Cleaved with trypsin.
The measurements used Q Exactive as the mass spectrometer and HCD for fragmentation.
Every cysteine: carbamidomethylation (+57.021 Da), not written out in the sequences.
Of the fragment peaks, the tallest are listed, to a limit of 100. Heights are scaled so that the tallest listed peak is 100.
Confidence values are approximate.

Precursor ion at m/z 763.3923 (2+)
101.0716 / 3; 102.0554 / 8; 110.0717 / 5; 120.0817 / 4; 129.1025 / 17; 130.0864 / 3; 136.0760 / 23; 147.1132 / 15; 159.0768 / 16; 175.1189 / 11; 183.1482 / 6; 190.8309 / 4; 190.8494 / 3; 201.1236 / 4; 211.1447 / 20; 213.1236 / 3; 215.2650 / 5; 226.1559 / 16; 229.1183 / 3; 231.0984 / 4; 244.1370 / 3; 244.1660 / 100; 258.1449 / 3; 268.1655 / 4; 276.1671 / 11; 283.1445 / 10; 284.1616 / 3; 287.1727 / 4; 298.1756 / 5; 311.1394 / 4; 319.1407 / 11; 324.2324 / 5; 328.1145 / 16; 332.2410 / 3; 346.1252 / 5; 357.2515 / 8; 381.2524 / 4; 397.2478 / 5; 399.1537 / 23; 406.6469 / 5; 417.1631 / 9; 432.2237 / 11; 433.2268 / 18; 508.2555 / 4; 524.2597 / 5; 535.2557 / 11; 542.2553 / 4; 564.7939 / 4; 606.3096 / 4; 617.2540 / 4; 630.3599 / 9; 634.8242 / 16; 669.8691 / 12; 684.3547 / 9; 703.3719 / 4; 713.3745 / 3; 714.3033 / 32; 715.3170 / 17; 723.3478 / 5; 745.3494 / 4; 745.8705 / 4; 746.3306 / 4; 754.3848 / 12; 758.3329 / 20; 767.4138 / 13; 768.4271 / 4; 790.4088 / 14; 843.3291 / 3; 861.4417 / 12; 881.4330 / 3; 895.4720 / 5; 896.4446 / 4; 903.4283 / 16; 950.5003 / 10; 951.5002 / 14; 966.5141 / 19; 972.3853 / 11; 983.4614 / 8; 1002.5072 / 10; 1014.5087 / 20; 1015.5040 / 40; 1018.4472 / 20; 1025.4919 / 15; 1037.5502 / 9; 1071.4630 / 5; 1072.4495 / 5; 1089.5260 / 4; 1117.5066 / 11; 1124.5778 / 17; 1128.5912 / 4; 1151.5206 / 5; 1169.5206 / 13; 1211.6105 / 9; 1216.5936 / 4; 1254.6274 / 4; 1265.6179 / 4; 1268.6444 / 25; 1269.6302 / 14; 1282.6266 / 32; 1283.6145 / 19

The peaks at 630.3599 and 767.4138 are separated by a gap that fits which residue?
Peak-to-peak difference 137.0539; matches histidine (H), residue mass 137.0589.

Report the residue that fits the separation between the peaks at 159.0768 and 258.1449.
Observed difference: 99.0681. Matching residue: valine (V). Residue mass: 99.0684.

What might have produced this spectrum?
* TGVGSSAAQHSWLPK - confident

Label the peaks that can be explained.
101.07 imm(Q), 110.07 imm(H), 129.10 y1-H2O, 130.09 y1-NH3, 147.11 y1, 159.08 b2, 226.16 y2-H2O, 244.17 y2, 258.14 b3, 357.25 y3, 524.26 HSWL internal, 542.26 b7-H2O, 606.31 y11 2+, 630.36 y5, 634.82 y12 2+, 684.35 y13 2+, 754.38 precursor-H2O 2+, 767.41 y6, 895.47 y7, 966.51 y8, 983.46 b11, 1037.55 y9, 1124.58 y10, 1151.52 b12-H2O, 1169.52 b12, 1211.61 y11, 1254.63 a13, 1268.64 y12, 1282.63 b13

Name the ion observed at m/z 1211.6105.
m/z 1211.6105 is labelled y11, which refers to the last 11 residues (SSAAQHSWLPK), charge 1+.